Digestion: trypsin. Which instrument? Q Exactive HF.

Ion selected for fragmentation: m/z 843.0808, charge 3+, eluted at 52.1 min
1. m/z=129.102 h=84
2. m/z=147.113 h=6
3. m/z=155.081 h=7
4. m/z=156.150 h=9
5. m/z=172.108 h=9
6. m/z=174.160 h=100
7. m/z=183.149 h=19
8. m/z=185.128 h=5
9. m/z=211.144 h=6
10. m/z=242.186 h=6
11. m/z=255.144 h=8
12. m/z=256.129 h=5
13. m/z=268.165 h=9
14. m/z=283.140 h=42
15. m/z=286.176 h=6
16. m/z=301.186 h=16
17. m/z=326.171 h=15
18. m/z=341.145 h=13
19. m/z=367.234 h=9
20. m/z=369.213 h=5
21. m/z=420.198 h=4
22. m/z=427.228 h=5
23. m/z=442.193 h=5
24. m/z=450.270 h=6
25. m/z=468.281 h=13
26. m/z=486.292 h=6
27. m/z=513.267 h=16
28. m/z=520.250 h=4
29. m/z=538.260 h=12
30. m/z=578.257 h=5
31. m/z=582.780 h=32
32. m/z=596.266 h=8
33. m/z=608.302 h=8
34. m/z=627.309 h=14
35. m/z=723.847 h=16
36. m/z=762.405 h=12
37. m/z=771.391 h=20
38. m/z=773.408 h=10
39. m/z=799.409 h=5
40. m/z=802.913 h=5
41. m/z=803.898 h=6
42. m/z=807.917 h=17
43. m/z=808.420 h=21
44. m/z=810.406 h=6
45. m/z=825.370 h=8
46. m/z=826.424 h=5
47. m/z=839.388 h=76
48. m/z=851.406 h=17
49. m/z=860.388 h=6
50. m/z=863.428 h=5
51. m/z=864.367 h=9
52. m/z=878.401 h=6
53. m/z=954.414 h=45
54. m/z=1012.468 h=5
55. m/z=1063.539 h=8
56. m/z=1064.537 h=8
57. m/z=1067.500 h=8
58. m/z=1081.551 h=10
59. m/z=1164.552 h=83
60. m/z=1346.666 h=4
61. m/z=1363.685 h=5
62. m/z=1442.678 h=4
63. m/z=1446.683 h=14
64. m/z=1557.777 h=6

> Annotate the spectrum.
| m/z | ion |
|---|---|
| 147.113 | y1+ +K |
| 301.186 | y3+ +GP |
| 513.267 | y5+ +PD |
| 627.309 | y6+ +N |
| 839.388 | y8+ +PD |
| 420.198 | y8++ |
| 954.414 | y9+ +D |
| 1067.500 | y10+ +I |
| 1164.552 | y11+ +P |
| 582.780 | y11++ |
| 1446.683 | y14+ +PGQ |
| 723.847 | y14++ |
| 851.406 | y17++ +PGT |
| 185.128 | b2+ +LA |
| 286.176 | b3+ +T |
| 486.292 | b5+ +VT |
| 826.424 | b8+ +PEN |
| 1081.551 | b11+ +PGT |
| 1363.685 | b14+ +PGQ |
| 129.102 | y1-H2O+ |
| 1012.468 | y20-H2O++ |
| 268.165 | b3-H2O+ |
| 367.234 | b4-H2O+ |
| 468.281 | b5-H2O+ |
| 808.420 | b8-H2O+ |
| 1063.539 | b11-H2O+ |
| 1346.666 | b14-NH3+ |
| 155.081 | PG internal |
| 183.149 | PI-CO internal |
| 211.144 | PI internal |
| 256.129 | PGT internal |
| 283.140 | PGQ internal |
| 326.171 | PID internal |
| 341.145 | PEN internal |
| 442.193 | TPEN internal |
| 538.260 | PGTPGQ internal |
| 596.266 | PENPGT internal |
| 608.302 | PGQPID internal |
| 1064.537 | b11-H2O+ iso1 |

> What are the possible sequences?
LATVTPENPGTPGQPIDPDNPDGPK, probability 0.99

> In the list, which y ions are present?
y1, y3, y5, y6, y8, y9, y10, y11, y14 and y17.

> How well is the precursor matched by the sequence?
Compared with the calculated m/z (843.0819), the error amounts to -1.3 ppm.

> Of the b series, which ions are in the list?
b2, b3, b5, b8, b11 and b14.